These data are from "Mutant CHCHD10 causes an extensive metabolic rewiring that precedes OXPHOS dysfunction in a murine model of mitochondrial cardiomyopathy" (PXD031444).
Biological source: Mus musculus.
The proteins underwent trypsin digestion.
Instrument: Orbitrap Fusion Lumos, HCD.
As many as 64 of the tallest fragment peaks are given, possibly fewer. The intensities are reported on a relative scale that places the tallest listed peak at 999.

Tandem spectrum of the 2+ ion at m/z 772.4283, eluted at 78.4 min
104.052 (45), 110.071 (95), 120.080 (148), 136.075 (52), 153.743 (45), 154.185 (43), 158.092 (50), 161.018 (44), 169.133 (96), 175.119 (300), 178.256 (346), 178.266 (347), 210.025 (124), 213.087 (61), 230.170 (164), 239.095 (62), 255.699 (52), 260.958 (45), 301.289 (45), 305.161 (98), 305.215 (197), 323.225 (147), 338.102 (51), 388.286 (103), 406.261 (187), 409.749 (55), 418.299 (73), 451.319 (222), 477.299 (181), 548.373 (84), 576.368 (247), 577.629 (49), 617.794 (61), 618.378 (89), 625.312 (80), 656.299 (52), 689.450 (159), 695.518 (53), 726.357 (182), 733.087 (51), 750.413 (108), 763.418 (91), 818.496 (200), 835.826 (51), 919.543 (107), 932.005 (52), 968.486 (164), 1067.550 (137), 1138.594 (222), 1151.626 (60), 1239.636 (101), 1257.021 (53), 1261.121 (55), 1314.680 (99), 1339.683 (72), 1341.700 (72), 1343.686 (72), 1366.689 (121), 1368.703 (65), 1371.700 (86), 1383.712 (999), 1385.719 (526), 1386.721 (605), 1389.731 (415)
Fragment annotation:
y1 175.119
y5 625.312
y6 726.357
y8 968.486
y9 1067.550
y10 1138.594
b1 406.261
b2 477.299
b3 576.368
b4 689.450
b5 818.496
b6 919.543
b8 1151.626
y1-NH3 158.092
y2-NH3 305.161
a3 548.373
parent-H2O++ 763.418
imm M 104.052
imm F 120.080
tag ion 305.215
Best candidate: (tmtpro)-TAVLETMTAFR
Probability correct: 0.99
Not ruled out: -
Mods: a TMTpro tag on the N-terminus; Chemical formula: C62[13C]7H115N15[15N]2O20S; Calculated mass: 1542.8401 Da; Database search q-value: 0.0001; Protein: Delta-aminolevulinic acid dehydratase (Alad, P10518); Protein positions: 298-308; Organism: Mus musculus; Stretches of unproven order: M7-T8, A9-F10